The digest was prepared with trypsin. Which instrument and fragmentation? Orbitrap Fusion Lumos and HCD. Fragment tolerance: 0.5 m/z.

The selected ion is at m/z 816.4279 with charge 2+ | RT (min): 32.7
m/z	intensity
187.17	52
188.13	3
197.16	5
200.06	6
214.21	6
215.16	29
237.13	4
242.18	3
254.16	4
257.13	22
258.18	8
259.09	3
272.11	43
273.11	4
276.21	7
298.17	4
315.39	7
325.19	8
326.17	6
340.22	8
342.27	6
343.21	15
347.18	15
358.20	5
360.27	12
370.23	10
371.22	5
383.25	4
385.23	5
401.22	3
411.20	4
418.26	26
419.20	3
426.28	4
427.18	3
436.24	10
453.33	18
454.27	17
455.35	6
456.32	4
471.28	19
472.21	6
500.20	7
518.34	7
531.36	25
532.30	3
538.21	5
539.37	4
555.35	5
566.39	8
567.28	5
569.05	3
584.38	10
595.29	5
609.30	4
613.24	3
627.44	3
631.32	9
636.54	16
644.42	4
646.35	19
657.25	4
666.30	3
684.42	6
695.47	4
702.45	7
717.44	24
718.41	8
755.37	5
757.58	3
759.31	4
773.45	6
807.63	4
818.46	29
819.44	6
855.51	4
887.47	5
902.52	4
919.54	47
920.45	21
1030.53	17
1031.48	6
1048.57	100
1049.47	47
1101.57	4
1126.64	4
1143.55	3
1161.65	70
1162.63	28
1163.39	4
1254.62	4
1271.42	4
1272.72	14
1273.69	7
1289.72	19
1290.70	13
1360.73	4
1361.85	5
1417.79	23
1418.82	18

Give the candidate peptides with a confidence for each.
TLGAQIETTADIAAEK, probability 0.99

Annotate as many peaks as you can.
m/z 1048.57: y10
m/z 1161.65: y11
m/z 187.17: a2
m/z 919.54: y9
m/z 1049.47: y10 isotope
m/z 272.11: b3
m/z 818.46: y8
m/z 215.16: b2
m/z 1162.63: y11 isotope
m/z 418.26: y4
m/z 531.36: y5
m/z 717.44: y7
m/z 1417.79: y14
m/z 920.45: y9 isotope
m/z 646.35: y6
m/z 1289.72: y12
m/z 471.28: b5
m/z 1418.82: y14 isotope
m/z 453.33: b5-H2O
m/z 1030.53: y10-H2O
m/z 636.54: y12-H2O^2
m/z 343.21: b4
m/z 347.18: y3
m/z 1272.72: y12-NH3
m/z 1290.70: y12 isotope
m/z 584.38: b6
m/z 325.19: b4-H2O
m/z 718.41: y7 isotope
m/z 566.39: b6-H2O
m/z 1273.69: y12-NH3 isotope
m/z 276.21: y2
m/z 472.21: b5 isotope
m/z 819.44: y8 isotope
m/z 197.16: b2-H2O
m/z 887.47: a9
m/z 1360.73: y13
m/z 695.47: b7-H2O
m/z 254.16: b3-H2O
m/z 902.52: y9-NH3
m/z 1101.57: b11
m/z 1143.55: y11-H2O
m/z 419.20: y4 isotope
m/z 532.30: y5 isotope

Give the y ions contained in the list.
y2, y3, y4, y5, y6, y7, y8, y9, y10, y11, y12, y13 and y14.